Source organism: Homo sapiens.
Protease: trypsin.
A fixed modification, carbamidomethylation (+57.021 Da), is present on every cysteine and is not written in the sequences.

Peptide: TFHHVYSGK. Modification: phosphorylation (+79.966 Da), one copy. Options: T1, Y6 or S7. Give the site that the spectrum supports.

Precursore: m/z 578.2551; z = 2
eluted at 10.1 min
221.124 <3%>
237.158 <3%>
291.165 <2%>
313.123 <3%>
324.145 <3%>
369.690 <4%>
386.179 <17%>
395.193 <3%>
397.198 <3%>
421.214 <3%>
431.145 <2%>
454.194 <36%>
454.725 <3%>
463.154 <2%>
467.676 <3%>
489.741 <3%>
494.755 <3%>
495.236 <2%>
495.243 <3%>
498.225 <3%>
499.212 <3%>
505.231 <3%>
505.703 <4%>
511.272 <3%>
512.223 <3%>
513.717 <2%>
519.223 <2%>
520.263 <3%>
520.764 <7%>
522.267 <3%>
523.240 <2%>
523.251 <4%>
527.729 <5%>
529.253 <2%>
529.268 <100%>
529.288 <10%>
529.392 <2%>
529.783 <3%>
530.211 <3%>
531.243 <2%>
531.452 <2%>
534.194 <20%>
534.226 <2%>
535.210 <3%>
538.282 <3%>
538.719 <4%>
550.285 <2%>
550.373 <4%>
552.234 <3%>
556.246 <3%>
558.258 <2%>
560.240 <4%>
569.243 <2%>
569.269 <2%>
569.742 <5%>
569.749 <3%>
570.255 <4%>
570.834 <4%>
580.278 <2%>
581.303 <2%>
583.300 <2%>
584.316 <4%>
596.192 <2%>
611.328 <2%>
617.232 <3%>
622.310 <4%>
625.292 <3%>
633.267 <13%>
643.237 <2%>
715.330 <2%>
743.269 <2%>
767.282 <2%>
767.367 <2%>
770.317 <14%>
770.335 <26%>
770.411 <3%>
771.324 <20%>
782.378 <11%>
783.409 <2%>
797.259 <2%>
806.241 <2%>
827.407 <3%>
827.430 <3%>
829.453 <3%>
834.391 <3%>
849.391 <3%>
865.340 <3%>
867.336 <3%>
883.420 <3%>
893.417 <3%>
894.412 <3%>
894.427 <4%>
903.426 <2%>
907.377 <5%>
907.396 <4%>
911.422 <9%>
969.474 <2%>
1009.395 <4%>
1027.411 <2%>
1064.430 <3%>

y3 at 291.165 and b6 at 865.340: consistent with Y6, not with S7. Judged by b3 at 386.179, y7^2+ at 454.194 and y4 at 534.194, the fit is to Y6 and not to T1. So it is Y6: TFHHVY[Phospho]SGK.

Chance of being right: 99%
Fragment assignments: 529.268 [parent-H3PO4^2+] | 454.194 [y7^2+] | 534.194 [y4] | 386.179 [b3] | 770.317 [y6] | 633.267 [y5] | 907.377 [y7] | 569.742 [parent-NH3^2+] | 527.729 [y8^2+] | 1009.395 [b8] | 622.310 [b5] | 495.243 [a4] | 569.749 [parent-H2O^2+ isotope] | 505.231 [b4-H2O] | 467.676 [b7-H2O^2+] | 865.340 [b6] | 569.243 [parent-H2O^2+] | 519.223 [y8-NH3^2+] | 291.165 [y3] | 523.240 [b4]